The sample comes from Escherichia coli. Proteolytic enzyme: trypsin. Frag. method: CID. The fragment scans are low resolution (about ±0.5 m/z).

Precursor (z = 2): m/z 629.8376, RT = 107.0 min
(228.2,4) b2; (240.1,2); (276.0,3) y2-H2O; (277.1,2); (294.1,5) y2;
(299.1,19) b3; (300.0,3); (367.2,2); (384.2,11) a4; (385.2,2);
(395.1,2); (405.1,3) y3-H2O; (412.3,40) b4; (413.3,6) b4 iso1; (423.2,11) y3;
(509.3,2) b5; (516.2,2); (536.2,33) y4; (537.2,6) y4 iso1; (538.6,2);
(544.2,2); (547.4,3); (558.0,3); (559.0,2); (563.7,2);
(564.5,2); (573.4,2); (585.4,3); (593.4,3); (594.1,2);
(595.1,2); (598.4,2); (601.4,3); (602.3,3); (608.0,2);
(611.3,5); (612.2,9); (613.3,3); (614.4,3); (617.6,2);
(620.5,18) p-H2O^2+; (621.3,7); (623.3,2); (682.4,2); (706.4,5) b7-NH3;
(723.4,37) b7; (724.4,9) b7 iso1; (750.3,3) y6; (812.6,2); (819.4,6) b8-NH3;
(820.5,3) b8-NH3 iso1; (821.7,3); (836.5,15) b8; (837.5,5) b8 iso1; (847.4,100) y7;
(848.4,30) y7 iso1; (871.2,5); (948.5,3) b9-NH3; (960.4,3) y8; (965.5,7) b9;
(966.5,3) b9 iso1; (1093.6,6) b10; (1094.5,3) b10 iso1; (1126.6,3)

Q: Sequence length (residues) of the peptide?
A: Its length is 11 residues.

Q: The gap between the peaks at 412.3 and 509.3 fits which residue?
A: The interval measures 97.0 and matches proline (P), residue mass 97.1.

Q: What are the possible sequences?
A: {"LNALPDVLEQF": "99%"}